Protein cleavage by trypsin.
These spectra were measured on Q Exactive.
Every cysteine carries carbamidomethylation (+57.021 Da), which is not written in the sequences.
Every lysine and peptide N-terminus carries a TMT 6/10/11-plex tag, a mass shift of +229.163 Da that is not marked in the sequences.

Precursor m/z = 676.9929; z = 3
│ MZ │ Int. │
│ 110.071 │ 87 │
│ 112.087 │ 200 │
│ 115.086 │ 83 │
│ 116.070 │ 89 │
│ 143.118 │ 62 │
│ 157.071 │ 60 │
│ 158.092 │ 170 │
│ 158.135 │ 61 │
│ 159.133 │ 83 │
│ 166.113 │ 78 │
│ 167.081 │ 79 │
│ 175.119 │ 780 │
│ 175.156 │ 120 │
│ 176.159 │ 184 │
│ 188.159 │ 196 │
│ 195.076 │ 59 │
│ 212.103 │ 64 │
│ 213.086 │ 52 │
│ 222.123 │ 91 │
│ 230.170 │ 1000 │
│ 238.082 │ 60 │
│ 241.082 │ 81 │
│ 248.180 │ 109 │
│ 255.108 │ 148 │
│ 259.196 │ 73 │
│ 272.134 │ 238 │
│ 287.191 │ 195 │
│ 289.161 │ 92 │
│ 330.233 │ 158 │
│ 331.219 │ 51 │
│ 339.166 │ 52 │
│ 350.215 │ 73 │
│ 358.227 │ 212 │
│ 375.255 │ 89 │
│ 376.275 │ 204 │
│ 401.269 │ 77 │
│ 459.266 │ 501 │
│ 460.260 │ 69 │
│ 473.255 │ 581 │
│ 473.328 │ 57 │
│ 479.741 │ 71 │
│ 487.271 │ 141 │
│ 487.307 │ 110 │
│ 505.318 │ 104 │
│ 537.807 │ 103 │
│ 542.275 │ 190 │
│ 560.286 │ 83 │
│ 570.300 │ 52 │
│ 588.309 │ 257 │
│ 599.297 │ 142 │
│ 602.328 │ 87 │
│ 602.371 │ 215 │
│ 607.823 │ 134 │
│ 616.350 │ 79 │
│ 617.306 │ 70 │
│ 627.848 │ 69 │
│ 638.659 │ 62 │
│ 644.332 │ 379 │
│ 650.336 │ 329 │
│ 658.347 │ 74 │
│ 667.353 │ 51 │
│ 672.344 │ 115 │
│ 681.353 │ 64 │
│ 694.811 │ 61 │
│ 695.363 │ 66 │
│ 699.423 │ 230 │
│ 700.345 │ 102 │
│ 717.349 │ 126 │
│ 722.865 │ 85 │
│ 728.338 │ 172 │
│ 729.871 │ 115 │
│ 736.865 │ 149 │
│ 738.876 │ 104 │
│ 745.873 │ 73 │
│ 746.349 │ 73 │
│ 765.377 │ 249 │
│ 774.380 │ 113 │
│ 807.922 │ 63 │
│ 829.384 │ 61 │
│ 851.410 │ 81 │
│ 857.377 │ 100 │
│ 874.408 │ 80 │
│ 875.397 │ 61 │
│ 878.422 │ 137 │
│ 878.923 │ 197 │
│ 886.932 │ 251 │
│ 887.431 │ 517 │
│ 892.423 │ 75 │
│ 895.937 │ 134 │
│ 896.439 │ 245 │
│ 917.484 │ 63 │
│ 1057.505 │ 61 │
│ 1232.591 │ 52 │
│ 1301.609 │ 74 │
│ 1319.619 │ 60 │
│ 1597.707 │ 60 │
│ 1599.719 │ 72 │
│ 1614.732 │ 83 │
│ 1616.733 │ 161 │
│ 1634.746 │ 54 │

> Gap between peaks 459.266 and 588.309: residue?
The residue matching the gap of 129.043 is glutamate (E), residue mass 129.043.

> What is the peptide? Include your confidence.
GADS(+79.97)GEEKEEGINR, 0.99

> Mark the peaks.
112.09  imm. R-NH3
158.09  y1-NH3
175.12  y1
230.17  cleaved tag
259.20  a1
272.13  y2-NH3
287.19  b1
289.16  y2
330.23  a2
358.23  b2
459.27  y4
473.26  b3
537.81  y7^2
542.28  b4-H3PO4
570.30  y5-H2O
588.31  y5
599.30  b5-H3PO4
602.33  y8^2
607.82  b8-H3PO4^2
616.35  int(EEK)
644.33  parent-H3PO4^3
672.34  b9-H3PO4^2
695.36  y10^2
717.35  y6
728.34  b6-H3PO4
729.87  y11-H3PO4^2
736.87  b10-H3PO4^2
765.38  b11-H3PO4^2
857.38  b7-H3PO4